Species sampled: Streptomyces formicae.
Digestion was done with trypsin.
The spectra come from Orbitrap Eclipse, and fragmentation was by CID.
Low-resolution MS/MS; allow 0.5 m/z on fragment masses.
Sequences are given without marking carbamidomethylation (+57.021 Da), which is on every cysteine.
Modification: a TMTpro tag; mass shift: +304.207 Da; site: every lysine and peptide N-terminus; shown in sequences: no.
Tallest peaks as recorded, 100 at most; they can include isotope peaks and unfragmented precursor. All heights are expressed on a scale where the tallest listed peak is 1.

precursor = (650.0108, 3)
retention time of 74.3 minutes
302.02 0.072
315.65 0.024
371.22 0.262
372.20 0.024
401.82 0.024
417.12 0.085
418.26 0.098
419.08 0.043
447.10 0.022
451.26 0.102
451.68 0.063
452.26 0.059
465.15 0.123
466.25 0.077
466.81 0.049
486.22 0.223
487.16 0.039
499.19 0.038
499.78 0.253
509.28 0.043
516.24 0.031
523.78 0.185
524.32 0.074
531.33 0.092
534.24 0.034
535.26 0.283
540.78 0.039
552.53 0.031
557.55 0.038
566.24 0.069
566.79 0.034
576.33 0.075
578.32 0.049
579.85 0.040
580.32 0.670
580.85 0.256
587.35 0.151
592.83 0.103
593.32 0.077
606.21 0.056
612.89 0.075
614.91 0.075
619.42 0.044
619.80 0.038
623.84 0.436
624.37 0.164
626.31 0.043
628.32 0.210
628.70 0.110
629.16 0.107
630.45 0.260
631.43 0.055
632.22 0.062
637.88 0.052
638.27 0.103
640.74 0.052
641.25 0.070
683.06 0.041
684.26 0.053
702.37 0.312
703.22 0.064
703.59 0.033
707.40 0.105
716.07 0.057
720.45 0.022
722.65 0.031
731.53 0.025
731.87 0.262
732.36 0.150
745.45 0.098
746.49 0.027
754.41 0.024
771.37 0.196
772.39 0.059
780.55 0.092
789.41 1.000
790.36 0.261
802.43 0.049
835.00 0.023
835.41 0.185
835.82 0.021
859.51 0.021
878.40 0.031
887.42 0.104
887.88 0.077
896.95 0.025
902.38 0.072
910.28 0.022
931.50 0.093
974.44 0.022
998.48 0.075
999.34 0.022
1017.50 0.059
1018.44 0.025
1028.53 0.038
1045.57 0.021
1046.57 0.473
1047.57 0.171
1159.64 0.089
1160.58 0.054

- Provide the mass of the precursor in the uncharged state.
  1947.011 Da = 3 × (m/z − 1.00728).

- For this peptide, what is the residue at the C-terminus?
  R = arginine.

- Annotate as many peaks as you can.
  - 371.22: y3
- 372.20: y3 isotope
- 418.26: b1
- 451.68: y8(2+)
- 486.22: y4
- 487.16: y4 isotope
- 509.28: y9(2+)
- 523.78: b7(2+)
- 531.33: b2
- 580.32: b8(2+)
- 587.35: y5
- 623.84: b9(2+)
- 630.45: b3
- 631.43: b3 isotope
- 702.37: y6
- 703.22: y6 isotope
- 731.87: b11(2+)
- 745.45: b4
- 746.49: b4 isotope
- 771.37: y7-H2O
- 780.55: b12-H2O(2+)
- 789.41: y7 or b12(2+)
- 802.43: b5
- 887.42: b14(2+)
- 902.38: y8
- 931.50: b6
- 1017.50: y9
- 1018.44: y9 isotope
- 1046.57: b7
- 1047.57: b7 isotope
- 1159.64: b8
- 1160.58: b8 isotope

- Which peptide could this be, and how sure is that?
  1) ILVDGEDISDTDPVR, 0.99